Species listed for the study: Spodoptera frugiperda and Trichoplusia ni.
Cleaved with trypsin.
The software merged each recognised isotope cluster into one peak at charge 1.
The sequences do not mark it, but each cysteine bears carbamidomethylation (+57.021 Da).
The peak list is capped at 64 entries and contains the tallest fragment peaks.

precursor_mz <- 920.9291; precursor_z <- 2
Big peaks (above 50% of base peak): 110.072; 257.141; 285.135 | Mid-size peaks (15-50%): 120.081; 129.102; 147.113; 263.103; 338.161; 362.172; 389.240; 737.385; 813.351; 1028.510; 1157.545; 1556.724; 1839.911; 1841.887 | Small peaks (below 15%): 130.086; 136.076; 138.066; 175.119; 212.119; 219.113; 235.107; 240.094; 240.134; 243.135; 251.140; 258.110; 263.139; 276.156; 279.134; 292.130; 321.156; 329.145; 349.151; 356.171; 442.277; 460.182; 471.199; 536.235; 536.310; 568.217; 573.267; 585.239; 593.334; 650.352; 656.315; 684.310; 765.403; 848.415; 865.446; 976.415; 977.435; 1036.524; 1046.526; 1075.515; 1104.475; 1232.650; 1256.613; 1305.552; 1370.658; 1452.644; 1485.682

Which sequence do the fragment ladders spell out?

Precursor m/z = 920.9291, charge = 2+, neutral mass = 1839.844 Da.

Start at 19.018 (water plus a proton) and follow the y series from the C-terminus:
y1 147.113: +128.095 = K
y2 276.156: +129.043 = E
y3 389.240: +113.084 = L/I
y4 536.310: +147.070 = F
y5 593.334: +57.024 = G
y6 650.352: +57.018 = G
y7 737.385: +87.033 = S
y8 865.446: +128.061 = Q
y9 1028.510: +163.064 = Y
y10 1157.545: +129.035 = E
y11 1256.613: +99.068 = V
y12 1370.658: +114.045 = N
y13 1485.682: +115.024 = D
y14 1556.724: +71.042 = A
Remaining mass between the last y ion and MH+: 284.13 = possibly F + H

Here is the b series, read from the N-terminus and starting from a proton (1.007):
b2 285.135: +284.128 = possibly F + H
b3 356.171: +71.036 = A
b4 471.199: +115.028 = D
b5 585.239: +114.040 = N
b6 684.310: +99.071 = V
b7 813.351: +129.041 = E
b8 976.415: +163.064 = Y
b9 1104.475: +128.060 = Q
b ion 1305.552: +201.077 = possibly N + S

What the steps support is {284.128}ADNVEYQSGGFLEK; they leave the rest open. L stands for leucine or isoleucine, which have the same mass.

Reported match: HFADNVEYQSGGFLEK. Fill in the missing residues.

HF weighs 284.127, for the gap of 284.128.
Calculated mass 1839.843 Da; observed 1839.844 Da.

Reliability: 0.99
Labelled peaks: [(147.113, "y1"), (276.156, "y2"), (389.240, "y3"), (536.310, "y4"), (593.334, "y5"), (650.352, "y6"), (737.385, "y7"), (865.446, "y8"), (1028.510, "y9"), (1157.545, "y10"), (1256.613, "y11"), (1370.658, "y12"), (1485.682, "y13"), (1556.724, "y14"), (285.135, "b2"), (356.171, "b3"), (471.199, "b4"), (585.239, "b5"), (684.310, "b6"), (813.351, "b7"), (976.415, "b8"), (1104.475, "b9"), (1305.552, "b12"), (129.102, "y1-H2O"), (130.086, "y1-NH3"), (848.415, "y8-NH3"), (338.161, "b3-H2O"), (568.217, "b5-NH3"), (257.141, "a2"), (656.315, "a6"), (219.113, "FA internal"), (243.135, "LE internal"), (292.130, "YQ internal"), (329.145, "DNV internal"), (349.151, "SGGF internal"), (110.072, "imm(H)"), (120.081, "imm(F)"), (136.076, "imm(Y)")]